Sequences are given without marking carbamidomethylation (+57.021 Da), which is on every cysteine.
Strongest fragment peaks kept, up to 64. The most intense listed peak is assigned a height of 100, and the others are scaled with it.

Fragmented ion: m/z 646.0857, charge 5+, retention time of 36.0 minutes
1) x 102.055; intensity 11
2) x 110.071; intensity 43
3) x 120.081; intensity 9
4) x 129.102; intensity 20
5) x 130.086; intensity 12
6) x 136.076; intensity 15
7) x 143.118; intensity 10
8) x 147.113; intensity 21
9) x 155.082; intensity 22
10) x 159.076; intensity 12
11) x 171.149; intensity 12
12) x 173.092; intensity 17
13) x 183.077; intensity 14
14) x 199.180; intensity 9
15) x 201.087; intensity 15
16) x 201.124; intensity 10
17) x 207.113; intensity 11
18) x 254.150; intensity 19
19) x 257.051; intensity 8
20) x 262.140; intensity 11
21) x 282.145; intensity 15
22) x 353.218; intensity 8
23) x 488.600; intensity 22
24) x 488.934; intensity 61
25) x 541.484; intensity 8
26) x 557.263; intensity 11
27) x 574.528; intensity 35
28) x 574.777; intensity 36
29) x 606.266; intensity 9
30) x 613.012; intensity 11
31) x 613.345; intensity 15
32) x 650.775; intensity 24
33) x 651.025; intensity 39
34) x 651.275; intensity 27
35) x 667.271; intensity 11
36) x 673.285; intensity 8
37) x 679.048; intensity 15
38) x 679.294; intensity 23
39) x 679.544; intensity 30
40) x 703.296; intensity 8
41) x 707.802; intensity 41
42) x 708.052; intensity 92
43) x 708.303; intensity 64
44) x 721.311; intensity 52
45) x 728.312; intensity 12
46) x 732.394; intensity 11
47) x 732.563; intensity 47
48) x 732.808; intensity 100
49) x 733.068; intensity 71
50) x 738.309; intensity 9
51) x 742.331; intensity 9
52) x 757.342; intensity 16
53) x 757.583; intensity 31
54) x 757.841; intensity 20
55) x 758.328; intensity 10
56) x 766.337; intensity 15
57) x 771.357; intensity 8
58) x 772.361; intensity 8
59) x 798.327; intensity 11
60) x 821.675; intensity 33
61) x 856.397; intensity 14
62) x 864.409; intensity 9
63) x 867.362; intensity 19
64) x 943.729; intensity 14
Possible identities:
#1 EAVVDLHADDSRISEDETERN(deam)GDDGTHDK	90%
Modified residues: deamidation on N21
Error: -0.3 ppm
Share of listed intensity explained: 21%
Protein match: Apoptotic chromatin condensation inducer in the nucleus (ACIN1, Q9UKV3)
Protein positions: 885-913
Taxon: Homo sapiens
Observed mass: 3225.392 Da
Residues whose order the peaks leave open: E1-A2, V3-L6, A8-D10, S11-E17, T18-D24, G25-H27
Marked peaks: 102.06 is a1; 110.07 is imm H; 129.10 is y1-H2O; 130.09 is y1-NH3; 147.11 is y1; 173.09 is a2; 183.08 is b2-H2O; 201.09 is b2; 262.14 is y2; 282.15 is b3-H2O; 557.26 is y5; 673.29 is y12 2+; 721.31 is y19 3+; 821.68 is y22 3+; 867.36 is y23 3+

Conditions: The sample derives from Homo sapiens. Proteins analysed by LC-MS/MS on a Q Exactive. Sample details: method: Q Exactive, LC-MS/MS. The method of fragmentation was HCD.